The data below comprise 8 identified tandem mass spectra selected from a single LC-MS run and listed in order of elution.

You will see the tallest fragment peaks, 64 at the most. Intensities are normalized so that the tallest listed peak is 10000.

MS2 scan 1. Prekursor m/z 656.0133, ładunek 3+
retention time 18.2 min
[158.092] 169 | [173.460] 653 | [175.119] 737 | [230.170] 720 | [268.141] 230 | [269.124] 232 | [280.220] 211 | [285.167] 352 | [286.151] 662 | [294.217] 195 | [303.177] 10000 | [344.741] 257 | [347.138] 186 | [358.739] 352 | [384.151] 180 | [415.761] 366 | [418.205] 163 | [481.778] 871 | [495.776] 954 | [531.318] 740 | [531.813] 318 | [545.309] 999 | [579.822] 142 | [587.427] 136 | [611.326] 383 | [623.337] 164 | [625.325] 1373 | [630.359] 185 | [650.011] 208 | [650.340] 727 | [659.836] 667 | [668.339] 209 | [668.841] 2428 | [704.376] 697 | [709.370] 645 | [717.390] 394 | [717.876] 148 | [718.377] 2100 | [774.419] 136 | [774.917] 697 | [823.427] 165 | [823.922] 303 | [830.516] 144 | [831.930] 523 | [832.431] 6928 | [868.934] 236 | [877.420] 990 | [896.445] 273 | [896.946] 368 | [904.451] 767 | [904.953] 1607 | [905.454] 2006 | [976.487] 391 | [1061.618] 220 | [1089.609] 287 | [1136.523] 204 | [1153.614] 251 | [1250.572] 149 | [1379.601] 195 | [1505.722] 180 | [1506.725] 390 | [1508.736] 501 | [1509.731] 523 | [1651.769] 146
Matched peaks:
m/z 175.119: y1+ +R
m/z 303.177: y2+ +Q
m/z 418.205: y3+ +D
m/z 630.359: y5+ +VI
m/z 717.390: y6+ +S
m/z 877.420: y7+ +C(+57.02)
m/z 976.487: y8+ +V
m/z 1136.523: y9+ +C(+57.02)
m/z 1250.572: y10+ +N
m/z 1379.601: y11+ +E
m/z 587.427: b1+ +(+229.16)-K(+229.16)
m/z 294.217: b1++
m/z 358.739: b2++ +E
m/z 830.516: b3+ +N
m/z 415.761: b3++
m/z 495.776: b4++ +C(+57.02)
m/z 1089.609: b5+ +V
m/z 545.309: b5++
m/z 625.325: b6++ +C(+57.02)
m/z 668.841: b7++ +S
m/z 718.377: b8++ +V
m/z 774.917: b9++ +I
m/z 832.431: b10++ +D
m/z 158.092: y1-NH3+
m/z 285.167: y2-H2O+
m/z 286.151: y2-NH3+
m/z 659.836: b7-H2O++
m/z 709.370: b8-H2O++
m/z 823.427: b10-H2O++
m/z 823.922: b10-NH3++
m/z 1061.618: a5+
m/z 650.011: precursor-H2O+++
m/z 650.340: precursor-NH3+++
m/z 347.138: int VC(+57.02)S
m/z 230.170: tag ion
Sequences that fit:
* (+229.16)-K(+229.16)ENC(+57.02)VC(+57.02)SVIDQR: very strong, 99%
Mods: a TMT 6/10/11-plex tag on the N-terminus, a TMT 6/10/11-plex tag on K1, carbamidomethylation on C4 and carbamidomethylation on C6; Calculated mass: 1965.0178 Da; Explained intensity: 73%; Cleavages seen: 11 of 11; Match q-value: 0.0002; Organism: Homo sapiens

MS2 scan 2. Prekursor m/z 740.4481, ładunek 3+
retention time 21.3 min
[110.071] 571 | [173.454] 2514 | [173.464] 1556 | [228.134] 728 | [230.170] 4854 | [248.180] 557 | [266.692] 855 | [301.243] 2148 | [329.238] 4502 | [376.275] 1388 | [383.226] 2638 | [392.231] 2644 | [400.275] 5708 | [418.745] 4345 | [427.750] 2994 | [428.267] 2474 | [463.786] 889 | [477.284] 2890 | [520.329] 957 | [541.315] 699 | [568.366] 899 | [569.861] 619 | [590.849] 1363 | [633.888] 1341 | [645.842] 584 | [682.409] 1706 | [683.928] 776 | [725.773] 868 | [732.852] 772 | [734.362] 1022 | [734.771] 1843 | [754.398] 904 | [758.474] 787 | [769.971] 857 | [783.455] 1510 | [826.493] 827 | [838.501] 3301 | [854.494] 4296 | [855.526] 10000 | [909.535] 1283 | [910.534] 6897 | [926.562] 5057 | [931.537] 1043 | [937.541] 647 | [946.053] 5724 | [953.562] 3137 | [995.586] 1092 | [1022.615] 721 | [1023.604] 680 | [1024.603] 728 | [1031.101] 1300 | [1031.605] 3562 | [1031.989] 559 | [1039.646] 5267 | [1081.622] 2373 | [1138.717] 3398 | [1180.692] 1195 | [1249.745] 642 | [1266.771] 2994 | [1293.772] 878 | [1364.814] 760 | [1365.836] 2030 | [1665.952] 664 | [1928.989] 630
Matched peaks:
m/z 376.275: y1+ +K(+229.16)
m/z 266.692: y2++ +R
m/z 758.474: y4+ +PE
m/z 855.526: y5+ +P
m/z 428.267: y5++
m/z 926.562: y6+ +A
m/z 463.786: y6++
m/z 1039.646: y7+ +I
m/z 520.329: y7++
m/z 1138.717: y8+ +V
m/z 569.861: y8++
m/z 1266.771: y9+ +Q
m/z 633.888: y9++
m/z 1365.836: y10+ +V
m/z 826.493: y13++ +NTA
m/z 910.534: y15++ +PA
m/z 946.053: y16++ +A
m/z 329.238: b1+ +(+229.16)-V
m/z 400.275: b2+ +A
m/z 568.366: b4+ +PA
m/z 682.409: b5+ +N
m/z 783.455: b6+ +T
m/z 854.494: b7+ +A
m/z 953.562: b8+ +V
m/z 1081.622: b9+ +Q
m/z 1180.692: b10+ +V
m/z 1293.772: b11+ +I
m/z 1364.814: b12+ +A
m/z 838.501: y5-NH3+
m/z 909.535: y6-NH3+
m/z 1022.615: y7-NH3+
m/z 1249.745: y9-NH3+
m/z 937.541: y16-NH3++
m/z 301.243: a1+
m/z 734.771: precursor-NH3+++
m/z 228.134: int VQ
m/z 230.170: tag ion
Sequences that fit:
* (+229.16)-VAPANTAVQVIAPPERK(+229.16): very strong, 99%
Mods: a TMT 6/10/11-plex tag on the N-terminus and a TMT 6/10/11-plex tag on K17; Calculated mass: 2218.3203 Da; Explained intensity: 71%; Cleavages seen: 14 of 16; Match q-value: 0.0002; Organism: Homo sapiens

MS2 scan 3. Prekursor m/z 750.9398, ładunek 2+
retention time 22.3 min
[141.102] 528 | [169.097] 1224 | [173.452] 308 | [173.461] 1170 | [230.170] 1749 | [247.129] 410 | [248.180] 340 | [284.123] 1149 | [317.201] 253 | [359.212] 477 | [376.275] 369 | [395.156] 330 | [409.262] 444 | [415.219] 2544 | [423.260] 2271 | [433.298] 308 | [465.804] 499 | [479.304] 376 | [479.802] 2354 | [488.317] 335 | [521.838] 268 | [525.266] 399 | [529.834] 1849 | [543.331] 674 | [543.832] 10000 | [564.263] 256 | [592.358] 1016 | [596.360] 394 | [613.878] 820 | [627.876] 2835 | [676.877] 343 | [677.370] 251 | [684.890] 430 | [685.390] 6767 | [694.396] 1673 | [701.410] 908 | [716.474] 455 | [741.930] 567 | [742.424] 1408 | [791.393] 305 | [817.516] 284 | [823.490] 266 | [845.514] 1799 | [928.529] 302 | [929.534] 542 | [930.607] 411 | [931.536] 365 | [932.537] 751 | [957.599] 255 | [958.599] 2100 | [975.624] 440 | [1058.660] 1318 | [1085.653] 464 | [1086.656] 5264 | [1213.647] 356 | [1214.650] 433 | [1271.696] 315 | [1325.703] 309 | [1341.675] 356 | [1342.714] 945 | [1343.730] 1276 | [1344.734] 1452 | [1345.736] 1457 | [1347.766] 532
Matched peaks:
m/z 247.129: y2+ +DL
m/z 415.219: y4+ +PA
m/z 359.212: b1+ +(+229.16)-E
m/z 716.474: b2+ +K(+229.16)
m/z 845.514: b3+ +E
m/z 958.599: b4+ +I
m/z 479.802: b4++
m/z 1086.656: b5+ +Q
m/z 543.832: b5++
m/z 592.358: b6++ +P
m/z 627.876: b7++ +A
m/z 685.390: b8++ +D
m/z 525.266: y5-H2O+
m/z 676.877: b8-NH3++
m/z 817.516: a3+
m/z 930.607: a4+
m/z 1058.660: a5+
m/z 741.930: precursor-H2O++
m/z 742.424: precursor-NH3++
m/z 141.102: int PA-CO
m/z 169.097: int PA
m/z 284.123: int PAD
m/z 230.170: tag ion
Sequences that fit:
* (+229.16)-EK(+229.16)EIQPADL: very strong, 99%
Mods: a TMT 6/10/11-plex tag on the N-terminus and a TMT 6/10/11-plex tag on K2; Calculated mass: 1499.8601 Da; Explained intensity: 64%; Cleavages seen: 8 of 8; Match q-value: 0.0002; Organism: Homo sapiens
Likely co-fragmented peptide: (+229.16)-SSC(+57.02)INLYGK(+229.16), charge 2, m/z 750.42; its peaks: y1+ 376.275, y2+ 433.298, b3+ 564.263, y3+ 596.360, b5+ 791.393, y5+ 823.490

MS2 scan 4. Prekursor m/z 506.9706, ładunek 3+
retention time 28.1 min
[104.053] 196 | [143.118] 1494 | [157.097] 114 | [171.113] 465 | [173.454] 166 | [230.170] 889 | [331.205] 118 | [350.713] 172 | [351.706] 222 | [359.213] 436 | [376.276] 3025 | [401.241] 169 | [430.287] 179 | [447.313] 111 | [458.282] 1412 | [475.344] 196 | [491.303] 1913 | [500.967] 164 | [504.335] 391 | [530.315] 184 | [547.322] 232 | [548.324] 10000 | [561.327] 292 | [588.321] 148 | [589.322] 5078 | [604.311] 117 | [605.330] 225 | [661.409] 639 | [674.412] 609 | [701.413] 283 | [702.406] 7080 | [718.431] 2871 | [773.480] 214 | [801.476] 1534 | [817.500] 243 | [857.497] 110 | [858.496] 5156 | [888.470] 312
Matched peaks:
m/z 376.276: y1+ +K(+229.16)
m/z 491.303: y2+ +D
m/z 548.324: y3+ +G
m/z 661.409: y4+ +I
m/z 331.205: y4++
m/z 718.431: y5+ +G
m/z 817.500: y6+ +V
m/z 359.213: b1+ +(+229.16)-E
m/z 458.282: b2+ +V
m/z 589.322: b3+ +M
m/z 702.406: b4+ +L
m/z 801.476: b5+ +V
m/z 858.496: b6+ +G
m/z 530.315: y3-H2O+
m/z 350.713: y5-H2O++
m/z 430.287: a2+
m/z 561.327: a3+
m/z 674.412: a4+
m/z 773.480: a5+
m/z 500.967: precursor-H2O+++
m/z 143.118: int GI-CO
m/z 157.097: int VG
m/z 171.113: int GI
m/z 104.053: immonium M
m/z 230.170: tag ion
Sequences that fit:
* (+229.16)-EVMLVGIGDK(+229.16): very strong, 99%
Mods: a TMT 6/10/11-plex tag on the N-terminus and a TMT 6/10/11-plex tag on K10; Calculated mass: 1517.8893 Da; Explained intensity: 94%; Cleavages seen: 9 of 9; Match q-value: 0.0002; Organism: Homo sapiens

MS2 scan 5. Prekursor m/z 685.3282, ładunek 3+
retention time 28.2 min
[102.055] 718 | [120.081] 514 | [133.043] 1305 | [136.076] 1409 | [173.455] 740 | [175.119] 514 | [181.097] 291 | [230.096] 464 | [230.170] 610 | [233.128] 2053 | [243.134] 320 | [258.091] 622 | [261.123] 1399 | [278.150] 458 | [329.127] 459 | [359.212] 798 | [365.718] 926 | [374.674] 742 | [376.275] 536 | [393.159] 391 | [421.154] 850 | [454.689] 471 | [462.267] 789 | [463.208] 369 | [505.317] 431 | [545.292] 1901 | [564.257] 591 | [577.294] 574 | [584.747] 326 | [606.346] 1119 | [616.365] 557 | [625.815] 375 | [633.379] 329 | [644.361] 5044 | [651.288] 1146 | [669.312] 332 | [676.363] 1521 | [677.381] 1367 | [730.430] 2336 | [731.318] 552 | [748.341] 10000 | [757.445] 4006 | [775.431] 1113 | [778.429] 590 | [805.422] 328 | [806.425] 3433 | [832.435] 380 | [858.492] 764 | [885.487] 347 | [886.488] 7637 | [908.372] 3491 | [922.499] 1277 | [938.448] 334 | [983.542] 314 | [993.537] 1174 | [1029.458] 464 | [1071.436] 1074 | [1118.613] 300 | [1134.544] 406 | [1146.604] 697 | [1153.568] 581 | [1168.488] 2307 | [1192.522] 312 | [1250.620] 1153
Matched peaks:
m/z 175.119: y1+ +R
m/z 463.208: y3+ +C(+57.02)Q
m/z 564.257: y4+ +T
m/z 651.288: y5+ +S
m/z 748.341: y6+ +P
m/z 374.674: y6++
m/z 908.372: y7+ +C(+57.02)
m/z 454.689: y7++
m/z 1071.436: y8+ +Y
m/z 1168.488: y9+ +P
m/z 584.747: y9++
m/z 359.212: b1+ +(+229.16)-E
m/z 545.292: b2+ +W
m/z 644.361: b3+ +V
m/z 757.445: b4+ +L
m/z 886.488: b5+ +E
m/z 983.542: b6+ +P
m/z 1146.604: b7+ +Y
m/z 731.318: y6-NH3+
m/z 616.365: a3+
m/z 858.492: a5+
m/z 1118.613: a7+
m/z 230.096: int C(+57.02)P-CO
m/z 233.128: int PY-CO
m/z 243.134: int LE
m/z 258.091: int C(+57.02)P
m/z 261.123: int PY
m/z 421.154: int PYC(+57.02)
m/z 102.055: immonium E
m/z 133.043: immonium C(cam)
m/z 136.076: immonium Y
m/z 230.170: tag ion
Sequences that fit:
* (+229.16)-EWVLEPYC(+57.02)PSTC(+57.02)QR: very strong, 99%
Mods: a TMT 6/10/11-plex tag on the N-terminus, carbamidomethylation on C8 and carbamidomethylation on C12; Calculated mass: 2052.9600 Da; Explained intensity: 68%; Cleavages seen: 12 of 13; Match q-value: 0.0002; Organism: Homo sapiens

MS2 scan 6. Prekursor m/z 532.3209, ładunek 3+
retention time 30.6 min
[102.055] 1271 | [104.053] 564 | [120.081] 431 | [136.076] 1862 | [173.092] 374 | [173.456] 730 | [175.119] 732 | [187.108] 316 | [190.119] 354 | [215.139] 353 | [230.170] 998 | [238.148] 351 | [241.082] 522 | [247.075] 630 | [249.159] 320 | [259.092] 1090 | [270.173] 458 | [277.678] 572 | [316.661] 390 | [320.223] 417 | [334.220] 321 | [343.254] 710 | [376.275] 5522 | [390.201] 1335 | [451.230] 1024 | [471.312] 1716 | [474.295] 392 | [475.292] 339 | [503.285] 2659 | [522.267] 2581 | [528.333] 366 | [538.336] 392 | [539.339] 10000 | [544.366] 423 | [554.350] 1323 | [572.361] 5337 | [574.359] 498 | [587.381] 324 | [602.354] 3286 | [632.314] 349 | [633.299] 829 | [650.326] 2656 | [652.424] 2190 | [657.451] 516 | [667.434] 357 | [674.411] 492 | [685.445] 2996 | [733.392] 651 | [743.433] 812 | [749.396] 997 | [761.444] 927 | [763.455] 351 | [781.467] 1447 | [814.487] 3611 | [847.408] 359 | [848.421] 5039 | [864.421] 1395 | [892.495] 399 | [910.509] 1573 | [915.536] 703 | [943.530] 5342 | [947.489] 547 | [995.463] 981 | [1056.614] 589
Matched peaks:
m/z 376.275: y1+ +K(+229.16)
m/z 539.339: y2+ +Y
m/z 270.173: y2++
m/z 652.424: y3+ +L
m/z 781.467: y4+ +E
m/z 910.509: y5+ +E
m/z 343.254: b1+ +(+229.16)-I
m/z 471.312: b2+ +Q
m/z 572.361: b3+ +T
m/z 685.445: b4+ +I
m/z 814.487: b5+ +E
m/z 943.530: b6+ +E
m/z 1056.614: b7+ +L
m/z 763.455: y4-H2O+
m/z 892.495: y5-H2O+
m/z 554.350: b3-H2O+
m/z 667.434: b4-H2O+
m/z 544.366: a3+
m/z 657.451: a4+
m/z 915.536: a6+
m/z 215.139: int TI
m/z 241.082: int EE-H2O
m/z 259.092: int EE
m/z 102.055: immonium E
m/z 136.076: immonium Y
m/z 230.170: tag ion
Sequences that fit:
* (+229.16)-IQTIEELYK(+229.16): very strong, 99%
Mods: a TMT 6/10/11-plex tag on the N-terminus and a TMT 6/10/11-plex tag on K9; Calculated mass: 1593.9384 Da; Explained intensity: 59%; Cleavages seen: 8 of 8; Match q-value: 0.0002; Organism: Homo sapiens
Likely co-fragmented peptide: (+229.16)-C(+57.02)LVMDVQAFER, charge 3, m/z 532.94; its peaks: y1+ 175.119, y3+ 451.230, b2+ 503.285, y4+ 522.267, b3+ 602.354, y5+ 650.326, b4+ 733.392, y6+ 749.396, b5+ 848.421, y7+ 864.421, b6+ 947.489, y8+ 995.463

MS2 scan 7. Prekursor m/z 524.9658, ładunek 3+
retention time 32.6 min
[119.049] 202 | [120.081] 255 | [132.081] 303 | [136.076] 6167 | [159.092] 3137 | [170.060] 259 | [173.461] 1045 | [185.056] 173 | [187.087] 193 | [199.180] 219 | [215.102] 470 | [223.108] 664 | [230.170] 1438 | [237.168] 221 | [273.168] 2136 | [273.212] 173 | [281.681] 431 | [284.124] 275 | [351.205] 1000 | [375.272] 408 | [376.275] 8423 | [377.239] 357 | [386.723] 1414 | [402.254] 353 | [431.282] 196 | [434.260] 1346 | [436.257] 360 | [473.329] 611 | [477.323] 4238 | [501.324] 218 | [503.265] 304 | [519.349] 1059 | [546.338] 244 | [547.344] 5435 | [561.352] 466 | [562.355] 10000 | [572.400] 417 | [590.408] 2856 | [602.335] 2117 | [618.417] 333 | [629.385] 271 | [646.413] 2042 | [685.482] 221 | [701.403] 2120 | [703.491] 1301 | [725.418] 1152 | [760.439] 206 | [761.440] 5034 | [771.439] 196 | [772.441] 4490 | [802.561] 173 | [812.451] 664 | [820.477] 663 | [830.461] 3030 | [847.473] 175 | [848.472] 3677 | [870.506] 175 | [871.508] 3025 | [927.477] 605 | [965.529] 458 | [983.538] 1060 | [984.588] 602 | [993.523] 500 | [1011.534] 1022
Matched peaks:
m/z 376.275: y1+ +K(+229.16)
m/z 562.355: y2+ +W
m/z 281.681: y2++
m/z 725.418: y3+ +Y
m/z 812.451: y4+ +S
m/z 927.477: y5+ +D
m/z 377.239: b1+ +(+229.16)-F
m/z 434.260: b2+ +G
m/z 547.344: b3+ +I
m/z 646.413: b4+ +V
m/z 761.440: b5+ +D
m/z 848.472: b6+ +S
m/z 1011.534: b7+ +Y
m/z 273.168: y2-NH3++
m/z 830.461: b6-H2O+
m/z 993.523: b7-H2O+
m/z 519.349: a3+
m/z 618.417: a4+
m/z 820.477: a6+
m/z 983.538: a7+
m/z 215.102: int VD
m/z 120.081: immonium F
m/z 136.076: immonium Y
m/z 159.092: immonium W
m/z 230.170: tag ion
Sequences that fit:
* (+229.16)-FGIVDSYWK(+229.16): very strong, 99%
Mods: a TMT 6/10/11-plex tag on the N-terminus and a TMT 6/10/11-plex tag on K9; Calculated mass: 1571.8754 Da; Explained intensity: 65%; Cleavages seen: 8 of 8; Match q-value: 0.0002; Organism: Homo sapiens
Likely co-fragmented peptide: (+229.16)-SEGVVAVLLTK(+229.16), charge 3, m/z 525.34; its peaks: y2+ 477.323, b3+ 503.265, y3+ 590.408, b4+ 602.335, b5+ 701.403, y4+ 703.491, b6+ 772.441, y5+ 802.561, b7+ 871.508, b8+ 984.588

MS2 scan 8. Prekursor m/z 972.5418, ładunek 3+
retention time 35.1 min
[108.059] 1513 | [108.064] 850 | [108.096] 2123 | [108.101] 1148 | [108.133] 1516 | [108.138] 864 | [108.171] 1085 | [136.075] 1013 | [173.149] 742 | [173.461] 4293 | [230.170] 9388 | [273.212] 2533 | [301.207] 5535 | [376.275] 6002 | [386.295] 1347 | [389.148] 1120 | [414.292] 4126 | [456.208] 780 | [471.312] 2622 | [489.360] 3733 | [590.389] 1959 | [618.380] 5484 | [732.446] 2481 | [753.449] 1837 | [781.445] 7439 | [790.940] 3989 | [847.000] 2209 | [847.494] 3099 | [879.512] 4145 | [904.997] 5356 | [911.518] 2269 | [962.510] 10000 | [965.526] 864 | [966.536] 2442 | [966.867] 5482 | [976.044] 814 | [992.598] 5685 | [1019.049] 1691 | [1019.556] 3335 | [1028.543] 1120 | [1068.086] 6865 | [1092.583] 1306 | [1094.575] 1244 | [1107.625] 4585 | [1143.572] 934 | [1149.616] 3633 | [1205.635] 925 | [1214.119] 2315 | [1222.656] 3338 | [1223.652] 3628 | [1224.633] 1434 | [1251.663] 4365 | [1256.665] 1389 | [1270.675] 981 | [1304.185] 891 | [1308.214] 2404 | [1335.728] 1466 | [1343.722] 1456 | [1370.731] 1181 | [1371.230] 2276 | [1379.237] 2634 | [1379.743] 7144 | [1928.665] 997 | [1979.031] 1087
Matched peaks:
m/z 376.275: y1+ +K(+229.16)
m/z 489.360: y2+ +I
m/z 732.446: y4+ +NE
m/z 879.512: y5+ +F
m/z 992.598: y6+ +I
m/z 1107.625: y7+ +D
m/z 1222.656: y8+ +D
m/z 1335.728: y9+ +I
m/z 847.000: y10++ +K(+229.16)
m/z 911.518: y11++ +E
m/z 976.044: y12++ +E
m/z 1019.556: y13++ +S
m/z 1068.086: y14++ +P
m/z 1251.663: y17++ +GFY
m/z 1308.214: y18++ +I
m/z 301.207: b1+ +(+229.16)-A
m/z 414.292: b2+ +I
m/z 471.312: b3+ +G
m/z 618.380: b4+ +F
m/z 781.445: b5+ +Y
m/z 965.526: b7+ +PS
m/z 1094.575: b8+ +E
m/z 790.940: b10++ +EK(+229.16)
m/z 904.997: b12++ +ID
m/z 962.510: b13++ +D
m/z 1019.049: b14++ +I
m/z 1092.583: b15++ +F
m/z 1149.616: b16++ +N
m/z 1214.119: b17++ +E
m/z 1270.675: b18++ +I
m/z 1205.635: y8-NH3+
m/z 273.212: a1+
m/z 386.295: a2+
m/z 590.389: a4+
m/z 753.449: a5+
m/z 966.536: precursor-H2O+++
m/z 966.867: precursor-NH3+++
m/z 136.075: immonium Y
m/z 230.170: tag ion
m/z 847.494: y10++ M+1
m/z 1223.652: y8+ M+1
Sequences that fit:
* (+229.16)-AIGFYPSEEK(+229.16)IDDIFNEIK(+229.16): very strong, 99%
Mods: a TMT 6/10/11-plex tag on the N-terminus, a TMT 6/10/11-plex tag on K10 and a TMT 6/10/11-plex tag on K19; Calculated mass: 2914.5937 Da; Explained intensity: 79%; Cleavages seen: 18 of 18; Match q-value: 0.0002; Organism: Homo sapiens

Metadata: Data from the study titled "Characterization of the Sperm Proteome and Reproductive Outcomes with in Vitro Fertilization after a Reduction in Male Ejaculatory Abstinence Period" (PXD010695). The sample was sourced from Homo sapiens. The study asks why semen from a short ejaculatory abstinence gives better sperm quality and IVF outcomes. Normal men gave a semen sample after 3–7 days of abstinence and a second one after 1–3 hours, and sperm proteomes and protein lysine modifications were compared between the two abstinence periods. Recorded for this sample: material: sperm from semen; clinical group: normal. enzyme=trypsin. Peptides were fragmented with HCD and the spectra were recorded on Orbitrap Fusion.